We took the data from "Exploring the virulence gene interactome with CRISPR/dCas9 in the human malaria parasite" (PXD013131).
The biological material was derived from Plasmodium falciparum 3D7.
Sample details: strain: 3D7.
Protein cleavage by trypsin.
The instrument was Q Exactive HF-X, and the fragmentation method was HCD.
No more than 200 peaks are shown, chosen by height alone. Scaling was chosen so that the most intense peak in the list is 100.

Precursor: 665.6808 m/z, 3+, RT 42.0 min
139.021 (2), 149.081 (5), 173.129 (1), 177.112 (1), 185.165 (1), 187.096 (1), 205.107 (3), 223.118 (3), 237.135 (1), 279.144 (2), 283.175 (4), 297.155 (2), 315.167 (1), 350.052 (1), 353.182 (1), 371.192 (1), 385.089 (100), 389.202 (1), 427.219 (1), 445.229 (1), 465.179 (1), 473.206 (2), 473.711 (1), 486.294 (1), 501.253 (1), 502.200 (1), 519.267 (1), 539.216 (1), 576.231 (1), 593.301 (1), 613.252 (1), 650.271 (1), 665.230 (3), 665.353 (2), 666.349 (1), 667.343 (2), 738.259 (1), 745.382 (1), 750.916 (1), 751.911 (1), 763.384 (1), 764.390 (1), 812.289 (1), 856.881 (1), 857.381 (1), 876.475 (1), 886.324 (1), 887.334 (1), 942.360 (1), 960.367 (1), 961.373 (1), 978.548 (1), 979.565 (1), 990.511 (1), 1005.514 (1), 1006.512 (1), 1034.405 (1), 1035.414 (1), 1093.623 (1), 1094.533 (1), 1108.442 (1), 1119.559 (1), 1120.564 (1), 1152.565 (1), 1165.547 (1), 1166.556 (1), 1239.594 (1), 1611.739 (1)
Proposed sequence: SIQKGEISFELTEEEKK (prob. 0.60)
Fragment annotation: 173.129 is a(2), 667.343 is b(12)²⁺, 745.382 is y(6)-H2O, 763.384 is y(6), 764.390 is y(6) M+1, 876.475 is y(7), 990.511 is b(9), 1005.514 is y(8), 1006.512 is y(8) M+1, 1119.559 is b(10), 1120.564 is b(10) M+1, 1152.565 is y(9), 1239.594 is y(10)